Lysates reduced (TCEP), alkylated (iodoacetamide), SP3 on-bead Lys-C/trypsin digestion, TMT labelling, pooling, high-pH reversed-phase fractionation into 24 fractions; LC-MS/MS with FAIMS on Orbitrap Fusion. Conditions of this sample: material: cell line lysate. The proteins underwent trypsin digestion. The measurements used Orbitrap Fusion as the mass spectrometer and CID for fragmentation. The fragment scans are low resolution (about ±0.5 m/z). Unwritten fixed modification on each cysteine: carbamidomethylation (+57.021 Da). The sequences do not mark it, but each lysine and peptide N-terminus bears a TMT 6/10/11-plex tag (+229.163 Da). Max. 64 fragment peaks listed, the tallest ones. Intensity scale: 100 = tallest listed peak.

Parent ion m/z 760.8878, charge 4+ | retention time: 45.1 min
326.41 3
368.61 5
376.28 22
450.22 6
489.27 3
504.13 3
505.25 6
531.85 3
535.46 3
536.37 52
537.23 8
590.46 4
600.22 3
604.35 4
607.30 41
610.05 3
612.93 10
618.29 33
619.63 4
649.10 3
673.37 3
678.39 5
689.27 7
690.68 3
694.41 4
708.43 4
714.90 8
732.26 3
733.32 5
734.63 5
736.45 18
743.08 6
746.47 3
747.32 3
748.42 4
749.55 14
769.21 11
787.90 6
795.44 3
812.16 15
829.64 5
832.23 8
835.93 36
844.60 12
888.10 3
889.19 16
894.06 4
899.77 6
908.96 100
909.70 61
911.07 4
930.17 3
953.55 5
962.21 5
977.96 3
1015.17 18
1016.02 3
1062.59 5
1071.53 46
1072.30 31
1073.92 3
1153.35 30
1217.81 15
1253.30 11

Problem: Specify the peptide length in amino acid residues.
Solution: The peptide is 21 residues long.

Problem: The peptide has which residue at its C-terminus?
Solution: Lysine [K].

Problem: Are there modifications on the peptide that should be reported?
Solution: Negative.

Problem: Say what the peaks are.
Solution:
376.28 y1
536.37 y2
537.23 y2 iso1
607.30 y3
612.93 y8(2+)
736.45 y4
787.90 b11(2+)
812.16 y11(2+)
829.64 b5
844.60 b12(2+)
908.96 b13(2+)
1015.17 b15(2+)
1071.53 b16(2+)
1153.35 b17(2+)
1217.81 b18(2+)
1253.30 b19(2+)

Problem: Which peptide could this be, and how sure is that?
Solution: VEELEMTEDIRLEPDLYEACK 99%

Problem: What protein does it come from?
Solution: Golgi apparatus protein 1 (GLG1, Q92896), residues 807 to 827.

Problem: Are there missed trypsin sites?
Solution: Missed cleavages: 1; C-terminal to R11.